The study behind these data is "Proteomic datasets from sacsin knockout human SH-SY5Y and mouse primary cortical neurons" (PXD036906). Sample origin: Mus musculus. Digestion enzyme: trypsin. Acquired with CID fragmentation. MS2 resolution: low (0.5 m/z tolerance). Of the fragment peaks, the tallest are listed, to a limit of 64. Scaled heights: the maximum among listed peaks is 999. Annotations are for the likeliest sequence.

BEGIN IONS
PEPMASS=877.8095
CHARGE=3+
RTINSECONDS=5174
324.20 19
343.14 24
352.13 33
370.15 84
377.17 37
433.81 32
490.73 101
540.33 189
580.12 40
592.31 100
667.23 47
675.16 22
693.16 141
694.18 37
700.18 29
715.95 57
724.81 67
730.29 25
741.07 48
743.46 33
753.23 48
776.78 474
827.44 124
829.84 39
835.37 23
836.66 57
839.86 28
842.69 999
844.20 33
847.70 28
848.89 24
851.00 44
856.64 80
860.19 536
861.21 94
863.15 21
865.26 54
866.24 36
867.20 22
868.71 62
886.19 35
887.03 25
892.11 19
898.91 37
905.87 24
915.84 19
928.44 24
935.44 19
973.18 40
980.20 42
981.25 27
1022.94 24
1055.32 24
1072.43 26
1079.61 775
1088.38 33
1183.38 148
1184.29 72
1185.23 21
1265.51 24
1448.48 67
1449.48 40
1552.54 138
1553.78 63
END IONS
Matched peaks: 860.19 (y8+), 973.18 (y9+), 1183.38 (y11+), 592.31 (y11++), 1552.54 (y15+), 776.78 (y15++), 343.14 (b1+), 753.23 (b5+), 490.73 (b8++), 1079.61 (b9+), 540.33 (b9++), 1448.48 (b13+), 724.81 (b13++), 829.84 (b15++), 1072.43 (b20++), 861.21 (y8+ M+1), 1184.29 (y11+ M+1), 1449.48 (b13+ M+1)
Candidates:
1. [TMT6plex]-IPNQALGGVPGSQPLLPSGMDPTR (prob. 0.90)
Molecular formula: C112[13C]4H192N31[15N]O35S | Calculated monoisotopic mass: 2630.4053 Da | Precursor mass error: +0.5 ppm | Share of listed intensity explained: 52% | Bonds covered: 8 of 23 | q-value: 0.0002 | Taxon: Mus musculus